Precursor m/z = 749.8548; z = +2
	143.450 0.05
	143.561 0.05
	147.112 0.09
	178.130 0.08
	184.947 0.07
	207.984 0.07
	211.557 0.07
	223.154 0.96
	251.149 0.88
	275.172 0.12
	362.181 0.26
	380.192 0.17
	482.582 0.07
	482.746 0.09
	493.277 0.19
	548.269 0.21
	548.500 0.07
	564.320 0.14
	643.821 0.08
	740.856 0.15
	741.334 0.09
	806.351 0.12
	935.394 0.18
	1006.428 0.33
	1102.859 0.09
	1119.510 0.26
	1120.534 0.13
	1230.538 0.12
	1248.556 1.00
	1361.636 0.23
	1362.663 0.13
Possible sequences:
1. HIELAEEESGEGAK - 0.99
Modifications: none
Elemental formula: C62H99N17O26
Theoretical neutral mass: 1497.6947 Da
Protein's organism: Enterocloster hominis
Observed mass: 1497.695 Da
Marked peaks: y12+ = 1248.556, a2+ = 223.154, b2+ = 251.149, y10+ = 1006.428, y11+ = 1119.510, b3-H2O+ = 362.181, y13+ = 1361.636, y6+ = 548.269, b4+ = 493.277, y9+ = 935.394, b3+ = 380.192, p-H2O++ = 740.856, b5+ = 564.320, y8+ = 806.351, y12-H2O+ = 1230.538, y3+ = 275.172, p-NH3++ = 741.334, y1+ = 147.112

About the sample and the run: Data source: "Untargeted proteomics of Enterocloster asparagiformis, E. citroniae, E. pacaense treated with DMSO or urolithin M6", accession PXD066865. Recorded for this sample: material: cell lysate; treatment: vehicle (DMSO); time: 4 h. The protease used was trypsin. Analysis was carried out on Orbitrap Fusion.